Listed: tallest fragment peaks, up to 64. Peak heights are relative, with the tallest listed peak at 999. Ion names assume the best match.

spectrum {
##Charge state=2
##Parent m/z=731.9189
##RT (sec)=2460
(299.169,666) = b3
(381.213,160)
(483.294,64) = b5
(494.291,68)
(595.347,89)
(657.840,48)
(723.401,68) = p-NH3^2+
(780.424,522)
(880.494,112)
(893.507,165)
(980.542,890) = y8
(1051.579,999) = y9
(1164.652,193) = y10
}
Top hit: NAILAIM[Oxidation]SIYKLP - favoured

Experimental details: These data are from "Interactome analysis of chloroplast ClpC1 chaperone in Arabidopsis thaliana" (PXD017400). Sample source (organism): Arabidopsis thaliana. Recorded for this sample: material: rosette leaf, StrepTactin affinity eluate. The digestion used trypsin. Measurements were performed with Q Exactive as the instrument.